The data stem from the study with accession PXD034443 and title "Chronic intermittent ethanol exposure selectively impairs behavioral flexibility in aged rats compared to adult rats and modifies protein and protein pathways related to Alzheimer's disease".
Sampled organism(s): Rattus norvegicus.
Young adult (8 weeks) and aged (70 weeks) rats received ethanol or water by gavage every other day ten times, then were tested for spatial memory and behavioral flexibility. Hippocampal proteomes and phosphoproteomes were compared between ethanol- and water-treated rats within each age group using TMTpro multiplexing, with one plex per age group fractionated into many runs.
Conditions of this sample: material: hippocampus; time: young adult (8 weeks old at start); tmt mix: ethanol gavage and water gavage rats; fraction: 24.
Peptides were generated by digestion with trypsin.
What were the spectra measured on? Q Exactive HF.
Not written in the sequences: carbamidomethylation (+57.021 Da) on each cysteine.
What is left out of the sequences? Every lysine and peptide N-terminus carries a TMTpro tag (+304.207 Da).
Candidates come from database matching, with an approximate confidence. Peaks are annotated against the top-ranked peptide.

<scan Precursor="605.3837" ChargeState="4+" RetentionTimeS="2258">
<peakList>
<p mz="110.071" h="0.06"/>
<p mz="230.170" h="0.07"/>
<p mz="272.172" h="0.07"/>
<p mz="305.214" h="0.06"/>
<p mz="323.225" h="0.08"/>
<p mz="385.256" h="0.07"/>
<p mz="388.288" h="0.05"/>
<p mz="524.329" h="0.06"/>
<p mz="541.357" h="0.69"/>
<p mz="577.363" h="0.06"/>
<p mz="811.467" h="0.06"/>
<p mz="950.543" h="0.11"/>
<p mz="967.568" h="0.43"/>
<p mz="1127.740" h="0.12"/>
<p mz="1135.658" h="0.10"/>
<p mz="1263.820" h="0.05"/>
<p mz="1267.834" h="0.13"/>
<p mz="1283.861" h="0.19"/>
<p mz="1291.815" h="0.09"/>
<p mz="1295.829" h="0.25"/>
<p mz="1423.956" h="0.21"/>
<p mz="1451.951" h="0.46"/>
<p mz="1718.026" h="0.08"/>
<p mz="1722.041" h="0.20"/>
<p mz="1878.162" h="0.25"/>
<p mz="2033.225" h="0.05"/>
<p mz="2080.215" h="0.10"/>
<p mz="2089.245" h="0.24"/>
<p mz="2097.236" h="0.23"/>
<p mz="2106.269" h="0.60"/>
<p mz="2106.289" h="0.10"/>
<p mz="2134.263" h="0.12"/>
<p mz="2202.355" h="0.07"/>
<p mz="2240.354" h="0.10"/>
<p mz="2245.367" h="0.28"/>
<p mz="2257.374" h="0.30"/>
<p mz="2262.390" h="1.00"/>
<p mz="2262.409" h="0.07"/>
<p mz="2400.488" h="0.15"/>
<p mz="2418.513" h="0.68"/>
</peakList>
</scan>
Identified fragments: 272.172 -> y(2), 305.214 -> tag ion, 524.329 -> y(4)-NH3, 541.357 -> y(4), 950.543 -> y(8)-NH3, 967.568 -> y(8), 1135.658 -> y(10), 1283.861 -> b(3), 1423.956 -> a(5), 1451.951 -> b(5), 1878.162 -> b(9), 2418.513 -> precursor
Top candidate: KKNPAPTIDIRPR (confidence 90%)
Modifications: only the fixed ones
Elemental formula: C90[13C]21H191N25[15N]6O27
Cleavages seen: 4 of 12
Protein match: Gamma-aminobutyric acid receptor subunit gamma-2 (Gabrg2, P18508)
Protein's organism: Rattus norvegicus
Neutral mass: 2417.506 Da
Residues the ladder does not order: K1-N3, P4-A5, P6-D9, I10-R11, P12-R13